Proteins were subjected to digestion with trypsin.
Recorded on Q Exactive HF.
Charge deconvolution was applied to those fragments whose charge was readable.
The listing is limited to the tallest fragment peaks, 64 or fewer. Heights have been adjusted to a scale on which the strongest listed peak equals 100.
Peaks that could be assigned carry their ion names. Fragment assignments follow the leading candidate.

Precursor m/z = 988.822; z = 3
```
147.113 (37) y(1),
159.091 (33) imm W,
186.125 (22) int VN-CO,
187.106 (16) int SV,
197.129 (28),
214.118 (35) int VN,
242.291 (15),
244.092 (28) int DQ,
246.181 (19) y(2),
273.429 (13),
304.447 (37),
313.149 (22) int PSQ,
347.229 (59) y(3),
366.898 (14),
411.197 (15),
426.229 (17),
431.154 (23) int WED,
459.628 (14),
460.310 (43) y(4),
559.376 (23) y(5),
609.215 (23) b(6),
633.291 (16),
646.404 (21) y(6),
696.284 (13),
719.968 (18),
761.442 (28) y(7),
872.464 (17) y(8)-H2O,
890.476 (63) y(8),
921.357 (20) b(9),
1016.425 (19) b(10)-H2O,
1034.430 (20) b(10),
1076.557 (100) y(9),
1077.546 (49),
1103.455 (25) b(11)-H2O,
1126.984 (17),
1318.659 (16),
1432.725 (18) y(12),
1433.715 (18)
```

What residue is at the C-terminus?
Lysine (K).

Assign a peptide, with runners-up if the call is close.
ASSTDM[Oxidation]PSQISVVNVDQLWEDSVLTVK [0.99]

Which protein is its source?
Protein AHNAK2 (AHNAK2, Q8IVF2), residues 5359 to 5385.